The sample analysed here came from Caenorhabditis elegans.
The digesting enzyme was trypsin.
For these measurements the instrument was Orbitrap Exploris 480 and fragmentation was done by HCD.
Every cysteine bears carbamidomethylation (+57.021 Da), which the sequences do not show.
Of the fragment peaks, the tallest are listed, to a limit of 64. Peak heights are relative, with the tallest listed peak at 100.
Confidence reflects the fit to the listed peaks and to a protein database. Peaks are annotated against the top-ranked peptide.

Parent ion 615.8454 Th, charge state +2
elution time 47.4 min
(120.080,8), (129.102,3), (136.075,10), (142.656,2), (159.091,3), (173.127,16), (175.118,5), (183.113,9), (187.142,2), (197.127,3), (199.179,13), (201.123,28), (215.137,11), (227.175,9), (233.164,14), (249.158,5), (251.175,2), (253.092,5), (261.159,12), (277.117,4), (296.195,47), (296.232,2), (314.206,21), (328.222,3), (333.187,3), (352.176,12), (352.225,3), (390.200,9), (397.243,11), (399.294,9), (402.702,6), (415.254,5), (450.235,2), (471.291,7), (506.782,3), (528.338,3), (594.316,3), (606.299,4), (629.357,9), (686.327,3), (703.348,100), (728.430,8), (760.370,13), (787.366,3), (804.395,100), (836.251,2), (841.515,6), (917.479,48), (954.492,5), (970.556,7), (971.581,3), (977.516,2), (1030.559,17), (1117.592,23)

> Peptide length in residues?
It has 11 residues.

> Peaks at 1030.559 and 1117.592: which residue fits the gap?
Taking the difference yields 87.033, in agreement with serine (S), residue mass 87.032.

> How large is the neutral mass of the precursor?
Multiplying (m/z − 1.00728) by 2 gives a neutral mass of 1229.676 Da.

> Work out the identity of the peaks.
159.091 = imm W; 173.127 = a_2; 175.118 = y_1; 183.113 = b_2-H2O; 187.142 = internal-IT-CO; 197.127 = internal-IT-H2O; 199.179 = internal-LI-CO; 201.123 = b_2; 215.137 = internal-IT; 227.175 = internal-LI; 296.195 = b_3-H2O; 314.206 = b_3; 328.222 = internal-LIT; 333.187 = y_3; 352.176 = y_6(2+); 402.702 = y_7(2+); 415.254 = internal-SLIT; 450.235 = y_8-H2O(2+); 506.782 = y_9-H2O(2+); 528.338 = b_5; 606.299 = y_5; 686.327 = y_6-NH3; 703.348 = y_6; 787.366 = y_7-NH3; 804.395 = y_7; 917.479 = y_8; 1030.559 = y_9; 1117.592 = y_10

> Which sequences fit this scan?
ISLITPSWSAR
Estimated confidence: very strong, 99%
Could also be: nothing close

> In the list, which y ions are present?
y1, y3, y5, y6, y7, y8, y9 and y10.

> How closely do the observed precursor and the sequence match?
The error is -0.5 ppm relative to the theoretical m/z of 615.8457.

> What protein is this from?
Exportin-T (xpo-3, W6RQY2), residues 854 to 864.

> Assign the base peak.
m/z 804.395 is assigned as y_7, that is, the last 7 residues (TPSWSAR), charge 1+.